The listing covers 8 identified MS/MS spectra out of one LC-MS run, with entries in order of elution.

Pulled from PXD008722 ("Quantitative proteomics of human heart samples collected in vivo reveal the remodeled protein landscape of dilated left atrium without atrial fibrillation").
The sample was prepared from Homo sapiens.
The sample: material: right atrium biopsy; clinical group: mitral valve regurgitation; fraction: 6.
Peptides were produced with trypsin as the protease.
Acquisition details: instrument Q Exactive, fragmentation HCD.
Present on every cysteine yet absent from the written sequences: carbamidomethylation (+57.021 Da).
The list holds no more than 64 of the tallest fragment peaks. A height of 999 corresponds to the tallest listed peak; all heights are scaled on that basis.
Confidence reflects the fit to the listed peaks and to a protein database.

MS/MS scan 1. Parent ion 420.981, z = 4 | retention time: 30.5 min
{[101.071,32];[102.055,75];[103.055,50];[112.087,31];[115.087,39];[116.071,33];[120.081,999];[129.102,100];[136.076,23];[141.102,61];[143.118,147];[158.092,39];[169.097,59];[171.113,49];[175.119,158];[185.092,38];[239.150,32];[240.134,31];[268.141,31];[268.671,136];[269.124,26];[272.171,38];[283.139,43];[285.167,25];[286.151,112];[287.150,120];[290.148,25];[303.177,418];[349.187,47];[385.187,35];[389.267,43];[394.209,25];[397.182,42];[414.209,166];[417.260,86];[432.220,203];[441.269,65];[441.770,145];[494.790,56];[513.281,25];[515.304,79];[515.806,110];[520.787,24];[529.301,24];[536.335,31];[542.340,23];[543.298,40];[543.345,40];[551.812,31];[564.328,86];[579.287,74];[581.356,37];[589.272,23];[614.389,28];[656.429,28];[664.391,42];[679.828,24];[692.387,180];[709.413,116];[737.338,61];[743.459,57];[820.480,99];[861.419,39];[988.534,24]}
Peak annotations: 175.119 is y(1) | 303.177 is y(2) | 432.220 is y(3) | 579.287 is y(4) | 290.148 is y(4)^2 | 861.419 is y(7) | 417.260 is b(3) | 564.328 is b(4) | 692.387 is b(5) | 820.480 is b(6) | 494.790 is b(8)^2 | 551.812 is b(9)^2 | 158.092 is y(1)-NH3 | 285.167 is y(2)-H2O | 286.151 is y(2)-NH3 | 414.209 is y(3)-H2O | 287.150 is b(2)-NH3 | 543.298 is b(9)-NH3^2 | 389.267 is a(3) | 536.335 is a(4) | 664.391 is a(5) | 141.102 is internal PA-CO | 169.097 is internal PA | 283.139 is internal PAN | 101.071 is immonium Q | 102.055 is immonium E | 112.087 is immonium R-NH3 | 120.081 is immonium F
Best match: FRLFQKPANFEQR
Chance of being right: 99%
Modifications: none | Formula: C78H117N23O19 | Intensity explained: 65% | Backbone bonds with an ion: 9 of 12 | From protein: Dystrophin (DMD, P11532)

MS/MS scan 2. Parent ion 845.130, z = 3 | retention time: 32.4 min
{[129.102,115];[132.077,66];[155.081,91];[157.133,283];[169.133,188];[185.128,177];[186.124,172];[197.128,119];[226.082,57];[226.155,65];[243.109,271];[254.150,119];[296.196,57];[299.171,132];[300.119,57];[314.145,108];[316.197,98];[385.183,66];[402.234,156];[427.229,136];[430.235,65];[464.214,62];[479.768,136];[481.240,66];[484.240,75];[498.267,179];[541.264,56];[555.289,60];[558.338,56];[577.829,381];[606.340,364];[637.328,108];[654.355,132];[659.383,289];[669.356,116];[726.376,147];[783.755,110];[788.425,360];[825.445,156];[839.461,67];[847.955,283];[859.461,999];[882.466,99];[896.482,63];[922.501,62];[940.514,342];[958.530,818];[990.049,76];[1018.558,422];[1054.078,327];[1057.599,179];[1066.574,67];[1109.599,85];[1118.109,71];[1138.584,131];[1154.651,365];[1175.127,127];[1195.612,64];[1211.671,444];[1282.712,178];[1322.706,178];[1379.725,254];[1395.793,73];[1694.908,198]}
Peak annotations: 402.234 is y(4) | 558.338 is y(5) | 659.383 is y(6) | 788.425 is y(7) | 859.461 is y(8) | 430.235 is y(8)^2 | 958.530 is y(9) | 479.768 is y(9)^2 | 1057.599 is y(10) | 1154.651 is y(11) | 577.829 is y(11)^2 | 1211.671 is y(12) | 606.340 is y(12)^2 | 1282.712 is y(13) | 1395.793 is y(14) | 1694.908 is y(17) | 847.955 is y(17)^2 | 940.514 is y(19)^2 | 990.049 is y(20)^2 | 1018.558 is y(21)^2 | 1054.078 is y(22)^2 | 1118.109 is y(23)^2 | 1175.127 is y(24)^2 | 783.755 is y(24)^3 | 185.128 is b(2) | 299.171 is b(3) | 427.229 is b(4) | 498.267 is b(5) | 555.289 is b(6) | 654.355 is b(7) | 1138.584 is b(12) | 1322.706 is b(14) | 1379.725 is b(15) | 1066.574 is b(22)^2 | 129.102 is y(1)-H2O | 1109.599 is y(23)-NH3^2 | 481.240 is b(5)-NH3 | 637.328 is b(7)-NH3 | 157.133 is a(2) | 155.081 is internal GP | 169.133 is internal PV-CO | 186.124 is internal GK | 197.128 is internal PV | 226.155 is internal KP | 243.109 is internal NQ | 254.150 is internal GPV | 296.196 is internal PVV | 300.119 is internal PSD | 314.145 is internal NQA | 484.240 is internal PSDLA | 541.264 is internal PSDLAG
Best match: AINQAGVGKPSDLAGPVVAETRPGTK
Chance of being right: 99%
Modifications: none | Formula: C109H185N33O36 | Intensity explained: 90% | Backbone bonds with an ion: 18 of 25 | From protein: Myomesin-1 (MYOM1, P52179)

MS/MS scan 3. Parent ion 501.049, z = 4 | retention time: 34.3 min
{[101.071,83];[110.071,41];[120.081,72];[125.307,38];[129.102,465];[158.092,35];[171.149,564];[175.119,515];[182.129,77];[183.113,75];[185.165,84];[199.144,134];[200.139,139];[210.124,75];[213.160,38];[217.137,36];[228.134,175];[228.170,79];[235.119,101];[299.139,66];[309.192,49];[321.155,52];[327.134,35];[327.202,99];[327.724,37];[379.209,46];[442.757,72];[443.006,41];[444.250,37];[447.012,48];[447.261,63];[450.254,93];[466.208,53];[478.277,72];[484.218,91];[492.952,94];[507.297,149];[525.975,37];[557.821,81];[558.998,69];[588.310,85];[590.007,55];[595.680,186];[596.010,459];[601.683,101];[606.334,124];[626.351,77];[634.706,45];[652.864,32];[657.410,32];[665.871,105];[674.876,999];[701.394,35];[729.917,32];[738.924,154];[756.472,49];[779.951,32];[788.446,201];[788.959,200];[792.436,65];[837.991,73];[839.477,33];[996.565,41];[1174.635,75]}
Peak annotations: 175.119 is y(1) | 507.297 is y(8)^2 | 557.821 is y(9)^2 | 626.351 is y(10)^2 | 674.876 is y(11)^2 | 450.254 is y(11)^3 | 738.924 is y(12)^2 | 492.952 is y(12)^3 | 525.975 is y(13)^3 | 837.991 is y(14)^2 | 558.998 is y(14)^3 | 601.683 is y(15)^3 | 634.706 is y(16)^3 | 199.144 is b(2) | 327.202 is b(3) | 158.092 is y(1)-NH3 | 996.565 is y(8)-NH3 | 665.871 is y(11)-H2O^2 | 729.917 is y(12)-H2O^2 | 779.951 is y(13)-NH3^2 | 309.192 is b(3)-H2O | 171.149 is a(2) | 200.139 is internal VQ-CO | 228.134 is internal VQ | 228.170 is internal VK | 235.119 is internal PH | 101.071 is immonium Q | 110.071 is immonium H | 120.081 is immonium F
Best match: VVQVVKPHTPLIRFPDR
Chance of being right: 99%
Modifications: none | Formula: C93H153N27O22 | Intensity explained: 57% | Backbone bonds with an ion: 10 of 16 | From protein: Alpha-ketoglutarate dehydrogenase component 4 (KGD4, P82909)

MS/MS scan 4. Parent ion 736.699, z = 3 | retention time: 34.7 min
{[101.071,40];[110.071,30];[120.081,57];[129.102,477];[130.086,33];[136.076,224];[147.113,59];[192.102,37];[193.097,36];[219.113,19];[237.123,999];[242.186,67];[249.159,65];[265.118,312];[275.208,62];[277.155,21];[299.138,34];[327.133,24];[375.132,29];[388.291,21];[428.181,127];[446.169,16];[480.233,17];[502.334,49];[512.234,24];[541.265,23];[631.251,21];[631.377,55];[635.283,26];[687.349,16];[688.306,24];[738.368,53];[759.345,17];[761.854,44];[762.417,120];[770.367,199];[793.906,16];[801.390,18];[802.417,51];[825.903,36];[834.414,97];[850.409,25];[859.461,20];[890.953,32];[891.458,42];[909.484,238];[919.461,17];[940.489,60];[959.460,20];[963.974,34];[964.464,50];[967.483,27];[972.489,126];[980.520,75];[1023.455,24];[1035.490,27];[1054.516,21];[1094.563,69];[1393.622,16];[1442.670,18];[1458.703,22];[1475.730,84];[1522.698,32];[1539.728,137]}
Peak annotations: 147.113 is y(1) | 275.208 is y(2) | 388.291 is y(3) | 502.334 is y(4) | 631.377 is y(5) | 762.417 is y(6) | 909.484 is y(7) | 980.520 is y(8) | 1094.563 is y(9) | 1442.670 is y(12) | 1539.728 is y(13) | 770.367 is y(13)^2 | 834.414 is y(14)^2 | 890.953 is y(15)^2 | 972.489 is y(16)^2 | 265.118 is b(2) | 428.181 is b(3) | 541.265 is b(4) | 967.483 is b(8) | 129.102 is y(1)-H2O | 130.086 is y(1)-NH3 | 1475.730 is y(13)-CH4SO | 1522.698 is y(13)-NH3 | 738.368 is y(13)-CH4SO^2 | 761.854 is y(13)-NH3^2 | 802.417 is y(14)-CH4SO^2 | 825.903 is y(14)-NH3^2 | 940.489 is y(16)-CH4SO^2 | 963.974 is y(16)-NH3^2 | 237.123 is a(2) | 219.113 is internal AF | 242.186 is internal LK | 249.159 is internal YL-CO | 277.155 is internal YL | 299.138 is internal YY-CO | 327.133 is internal YY | 375.132 is internal MEN | 446.169 is internal PSNM[Oxidation] | 631.251 is internal PSNM[Oxidation]NA | 120.081 is immonium F | 136.076 is immonium Y | 891.458 is y(15)^2+i
Best match: TYYLKPSNM[Oxidation]NAFMENLKK
Chance of being right: 99%
Modifications: oxidation on M9 | Formula: C99H154N24O29S2 | Intensity explained: 89% | Backbone bonds with an ion: 15 of 17 | From protein: Protein NipSnap homolog 3B (NIPSNAP3B, Q9BS92)

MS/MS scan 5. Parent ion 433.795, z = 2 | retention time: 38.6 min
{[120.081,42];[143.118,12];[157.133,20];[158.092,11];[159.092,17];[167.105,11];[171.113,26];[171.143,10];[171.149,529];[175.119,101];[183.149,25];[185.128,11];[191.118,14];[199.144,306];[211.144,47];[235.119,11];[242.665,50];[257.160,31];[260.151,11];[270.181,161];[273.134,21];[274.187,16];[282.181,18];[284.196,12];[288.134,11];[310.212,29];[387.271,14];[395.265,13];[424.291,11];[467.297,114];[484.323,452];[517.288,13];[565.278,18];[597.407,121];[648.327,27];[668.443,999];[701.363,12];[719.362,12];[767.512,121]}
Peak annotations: 175.119 is y(1) | 274.187 is y(2) | 387.271 is y(3) | 484.323 is y(4) | 242.665 is y(4)^2 | 597.407 is y(5) | 668.443 is y(6) | 767.512 is y(7) | 199.144 is b(2) | 270.181 is b(3) | 158.092 is y(1)-NH3 | 257.160 is y(2)-NH3 | 467.297 is y(4)-NH3 | 171.149 is a(2) | 143.118 is internal VA-CO | 157.133 is internal AL-CO | 171.113 is internal VA | 183.149 is internal LP-CO | 185.128 is internal AL | 211.144 is internal LP | 282.181 is internal ALP | 284.196 is internal VAL | 310.212 is internal PLV | 395.265 is internal ALPL
Best match: VVALPLVR
Chance of being right: 99%
Modifications: none | Formula: C41H75N11O9 | Intensity explained: 93% | Backbone bonds with an ion: 7 of 7 | From protein: Perilipin-5 (PLIN5, Q00G26)

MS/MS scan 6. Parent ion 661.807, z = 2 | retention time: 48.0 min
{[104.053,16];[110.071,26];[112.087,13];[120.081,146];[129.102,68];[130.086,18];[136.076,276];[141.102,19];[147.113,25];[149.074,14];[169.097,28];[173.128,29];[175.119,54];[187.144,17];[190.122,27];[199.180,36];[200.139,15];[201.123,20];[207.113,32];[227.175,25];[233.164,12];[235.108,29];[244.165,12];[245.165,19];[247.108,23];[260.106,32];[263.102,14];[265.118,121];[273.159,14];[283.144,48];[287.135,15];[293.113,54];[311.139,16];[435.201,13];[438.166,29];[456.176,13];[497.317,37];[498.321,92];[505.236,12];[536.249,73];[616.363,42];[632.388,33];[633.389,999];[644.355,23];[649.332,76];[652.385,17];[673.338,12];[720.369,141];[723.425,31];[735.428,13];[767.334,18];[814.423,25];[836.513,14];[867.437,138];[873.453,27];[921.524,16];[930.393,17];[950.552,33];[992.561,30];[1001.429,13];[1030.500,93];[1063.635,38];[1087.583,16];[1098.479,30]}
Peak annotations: 175.119 is y(1) | 435.201 is y(3) | 536.249 is y(4) | 649.332 is y(5) | 720.369 is y(6) | 867.437 is y(7) | 1030.500 is y(8) | 293.113 is b(2) | 456.176 is b(3) | 287.135 is y(2)-NH3 | 438.166 is b(3)-H2O | 265.118 is a(2) | 104.053 is immonium M | 112.087 is immonium R-NH3 | 120.081 is immonium F | 136.076 is immonium Y
Best match: EYYFAITMER
Chance of being right: 99%
Modifications: none | Formula: C61H87N13O18S | Intensity explained: 37% | Backbone bonds with an ion: 7 of 9 | From protein: Succinate--CoA ligase [ADP-forming] subunit beta, mitochondrial (SUCLA2, Q9P2R7)

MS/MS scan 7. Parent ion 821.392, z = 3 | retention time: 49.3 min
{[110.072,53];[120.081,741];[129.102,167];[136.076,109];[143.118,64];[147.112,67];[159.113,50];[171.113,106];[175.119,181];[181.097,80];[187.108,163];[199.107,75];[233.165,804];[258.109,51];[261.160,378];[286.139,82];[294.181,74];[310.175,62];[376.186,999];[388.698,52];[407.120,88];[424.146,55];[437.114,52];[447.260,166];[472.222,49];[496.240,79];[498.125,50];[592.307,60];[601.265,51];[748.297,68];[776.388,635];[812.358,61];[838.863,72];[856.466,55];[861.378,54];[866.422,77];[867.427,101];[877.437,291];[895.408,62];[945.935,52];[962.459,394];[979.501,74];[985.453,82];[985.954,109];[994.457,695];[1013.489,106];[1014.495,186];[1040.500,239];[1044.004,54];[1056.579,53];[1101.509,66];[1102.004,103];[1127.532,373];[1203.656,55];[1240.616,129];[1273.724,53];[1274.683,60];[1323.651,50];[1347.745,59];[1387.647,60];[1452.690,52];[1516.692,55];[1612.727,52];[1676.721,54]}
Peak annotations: 175.119 is y(1) | 592.307 is y(5) | 776.388 is y(7) | 388.698 is y(7)^2 | 877.437 is y(8) | 1040.500 is y(9) | 1127.532 is y(10) | 1240.616 is y(11) | 1387.647 is y(12) | 1516.692 is y(13) | 1676.721 is y(14) | 838.863 is y(14)^2 | 895.408 is y(15)^2 | 945.935 is y(16)^2 | 994.457 is y(17)^2 | 1101.509 is y(19)^2 | 261.160 is b(2) | 376.186 is b(3) | 1323.651 is y(12)-CH4SO | 1452.690 is y(13)-CH4SO | 1612.727 is y(14)-CH4SO | 962.459 is y(17)-CH4SO^2 | 985.453 is y(17)-H2O^2 | 985.954 is y(17)-NH3^2 | 233.165 is a(2) | 171.113 is internal PT-CO | 181.097 is internal PT-H2O | 199.107 is internal PT | 286.139 is internal TPS | 437.114 is internal CEM[Oxidation] | 472.222 is internal PTLC | 601.265 is internal PTLCE | 748.297 is internal PTLCEM[Oxidation] | 120.081 is immonium F | 136.076 is immonium Y | 1102.004 is y(19)^2+i
Best match: FIDVPTLCEM[Oxidation]LSYTPSSSKDR
Chance of being right: 99%
Modifications: oxidation on M10 | Formula: C106H168N26O37S2 | Intensity explained: 77% | Backbone bonds with an ion: 15 of 20 | From protein: Mannose-6-phosphate isomerase (MPI, P34949)

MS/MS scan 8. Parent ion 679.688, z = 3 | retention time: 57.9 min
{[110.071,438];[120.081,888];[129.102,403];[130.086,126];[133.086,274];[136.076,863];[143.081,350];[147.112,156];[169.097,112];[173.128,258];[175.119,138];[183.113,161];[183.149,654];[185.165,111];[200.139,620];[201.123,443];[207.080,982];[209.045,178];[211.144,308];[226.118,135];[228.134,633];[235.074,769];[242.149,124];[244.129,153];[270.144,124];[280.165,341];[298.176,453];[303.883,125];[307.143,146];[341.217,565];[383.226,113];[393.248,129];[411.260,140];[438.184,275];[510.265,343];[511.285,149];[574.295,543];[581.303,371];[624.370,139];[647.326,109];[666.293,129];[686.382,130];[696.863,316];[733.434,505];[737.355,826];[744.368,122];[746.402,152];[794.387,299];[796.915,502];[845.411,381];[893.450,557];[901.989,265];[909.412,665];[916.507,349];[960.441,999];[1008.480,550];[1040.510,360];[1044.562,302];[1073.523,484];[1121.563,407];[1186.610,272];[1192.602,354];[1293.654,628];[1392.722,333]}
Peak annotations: 147.112 is y(1) | 307.143 is y(2) | 438.184 is y(3) | 666.293 is y(5) | 794.387 is y(6) | 909.412 is y(7) | 1008.480 is y(8) | 1121.563 is y(9) | 1192.602 is y(10) | 1293.654 is y(11) | 647.326 is y(11)^2 | 1392.722 is y(12) | 696.863 is y(12)^2 | 796.915 is y(14)^2 | 901.989 is y(16)^2 | 235.074 is b(2) | 686.382 is b(13)^2 | 129.102 is y(1)-H2O | 130.086 is y(1)-NH3 | 207.080 is a(2) | 280.165 is internal SPL-H2O | 298.176 is internal SPL | 411.260 is internal PLSI
Best match: M[Oxidation]SPLSIVTALVDKIDMCK
Chance of being right: 99%
Modifications: oxidation on M1 | Formula: C87H153N21O28S3 | Intensity explained: 36% | Backbone bonds with an ion: 13 of 17 | From protein: Acyl-coenzyme A thioesterase 9, mitochondrial (ACOT9, Q9Y305)